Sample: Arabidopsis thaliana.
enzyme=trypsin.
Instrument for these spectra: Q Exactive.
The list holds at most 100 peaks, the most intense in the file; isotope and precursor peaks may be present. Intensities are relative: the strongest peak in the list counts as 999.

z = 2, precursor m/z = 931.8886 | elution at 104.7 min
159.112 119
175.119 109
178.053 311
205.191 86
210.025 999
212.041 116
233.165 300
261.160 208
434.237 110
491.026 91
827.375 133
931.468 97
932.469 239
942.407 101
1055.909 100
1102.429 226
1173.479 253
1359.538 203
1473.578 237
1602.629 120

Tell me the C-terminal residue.
R, arginine.

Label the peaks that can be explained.
ion	m/z
y1+	175.119
y4+	434.237
y7+	827.375
y8+	942.407
y9+	1102.429
y10+	1173.479
y12+	1359.538
y13+	1473.578
y14+	1602.629
b2+	261.160
a2+	233.165

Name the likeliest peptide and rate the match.
- FLENGEAC[Carbamidomethyl]DFDMTGTR (99%)

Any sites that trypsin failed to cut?
No, none.

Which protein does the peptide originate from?
Cytochrome P450 89A9 (CYP89A9, Q9SRQ1), residues 425 to 440.

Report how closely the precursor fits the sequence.
A theoretical m/z of 931.8878 puts the error at +0.8 ppm.

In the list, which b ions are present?
b2.